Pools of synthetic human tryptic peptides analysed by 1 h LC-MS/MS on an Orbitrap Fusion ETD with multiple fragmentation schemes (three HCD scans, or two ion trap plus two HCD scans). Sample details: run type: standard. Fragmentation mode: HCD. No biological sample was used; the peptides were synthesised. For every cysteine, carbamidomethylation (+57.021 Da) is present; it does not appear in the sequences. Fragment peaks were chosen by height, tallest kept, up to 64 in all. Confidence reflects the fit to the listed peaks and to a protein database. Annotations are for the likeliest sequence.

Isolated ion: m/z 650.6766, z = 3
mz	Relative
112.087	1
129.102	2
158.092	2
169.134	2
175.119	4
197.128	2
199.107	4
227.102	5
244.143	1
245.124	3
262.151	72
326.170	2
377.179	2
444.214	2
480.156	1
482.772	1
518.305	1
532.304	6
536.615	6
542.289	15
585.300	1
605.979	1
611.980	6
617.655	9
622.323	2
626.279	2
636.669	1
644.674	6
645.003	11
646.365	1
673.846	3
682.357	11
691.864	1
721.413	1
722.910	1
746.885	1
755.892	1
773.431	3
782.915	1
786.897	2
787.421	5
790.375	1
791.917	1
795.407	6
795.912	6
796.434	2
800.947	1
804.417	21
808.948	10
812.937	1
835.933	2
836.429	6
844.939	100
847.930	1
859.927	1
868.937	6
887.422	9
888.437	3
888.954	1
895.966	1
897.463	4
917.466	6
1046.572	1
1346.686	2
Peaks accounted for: 112.09 is R-NH3 immonium, 158.09 is y1-NH3, 169.13 is a2, 175.12 is y1, 197.13 is b2, 199.11 is PE-CO internal, 227.10 is PE internal, 244.14 is y2-H2O, 245.12 is y2-NH3, 262.15 is y2, 326.17 is b3, 377.18 is y3, 444.21 is y8^2, 532.30 is b9^2, 542.29 is y14^3, 585.30 is y15^3, 617.66 is y16^3, 622.32 is y11^2, 626.28 is PGVQED internal, 644.67 is precursor-H2O^3, 645.00 is precursor-NH3^3, 691.86 is y12-NH3^2, 722.91 is b13^2, 755.89 is y13-NH3^2, 787.42 is b14^2, 790.38 is y7, 804.42 is y14-NH3^2, 812.94 is y14^2, 835.93 is b15-H2O^2, 836.43 is b15-NH3^2, 844.94 is b15^2, 868.94 is y15-NH3^2, 887.42 is y8, 917.47 is y16-NH3^2, 1046.57 is b9-NH3
First choice: VPEPQRSLRPGVQEDSR - high
Formula: C81H136N28O28
Theoretical neutral mass: 1949.0079 Da
Matched intensity: 79%
Backbone bonds with an ion: 10 of 16
Observed mass: 1949.008 Da
Residues whose order the peaks leave open: P4-R6, S7-R9, G11-Q13